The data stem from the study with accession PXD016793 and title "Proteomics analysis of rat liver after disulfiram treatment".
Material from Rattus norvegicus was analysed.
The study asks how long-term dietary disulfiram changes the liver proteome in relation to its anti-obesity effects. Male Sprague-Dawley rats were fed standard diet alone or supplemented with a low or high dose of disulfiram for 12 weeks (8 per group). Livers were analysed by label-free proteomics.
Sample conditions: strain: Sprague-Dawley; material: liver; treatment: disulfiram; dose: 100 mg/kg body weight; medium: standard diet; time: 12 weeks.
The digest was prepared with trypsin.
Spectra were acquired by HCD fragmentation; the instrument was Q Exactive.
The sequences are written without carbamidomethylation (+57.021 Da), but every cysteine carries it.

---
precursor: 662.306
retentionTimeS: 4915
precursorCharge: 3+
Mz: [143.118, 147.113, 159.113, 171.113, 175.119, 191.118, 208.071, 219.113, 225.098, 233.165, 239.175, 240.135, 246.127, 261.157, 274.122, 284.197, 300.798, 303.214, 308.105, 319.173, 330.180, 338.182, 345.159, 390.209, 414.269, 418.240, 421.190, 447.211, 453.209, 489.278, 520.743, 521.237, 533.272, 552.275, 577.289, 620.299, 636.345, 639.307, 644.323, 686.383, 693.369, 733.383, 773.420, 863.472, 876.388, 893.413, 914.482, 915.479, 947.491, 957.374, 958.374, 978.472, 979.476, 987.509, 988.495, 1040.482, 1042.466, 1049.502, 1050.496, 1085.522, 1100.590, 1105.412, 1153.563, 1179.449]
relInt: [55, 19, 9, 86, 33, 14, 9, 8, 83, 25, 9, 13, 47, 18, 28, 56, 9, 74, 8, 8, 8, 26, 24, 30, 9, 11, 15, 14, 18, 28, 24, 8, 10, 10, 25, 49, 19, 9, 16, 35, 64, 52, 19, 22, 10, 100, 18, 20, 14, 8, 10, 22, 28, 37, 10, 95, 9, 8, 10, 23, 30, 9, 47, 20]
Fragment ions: 175.12 -> y1, 319.17 -> y3, 390.21 -> y4, 489.28 -> y5, 636.35 -> y6, 693.37 -> y7, 863.47 -> y9, 1179.45 -> b10, 338.18 -> y7-H2O++, 1105.41 -> b9-NH3
Top hit: MVEHSQCSYGLGFVASGR
How sure: 90%
Modifications: only the fixed ones
Calculated mass: 1983.8931 Da
Share of listed intensity explained: 15%
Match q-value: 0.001
Measured neutral mass: 1983.896 Da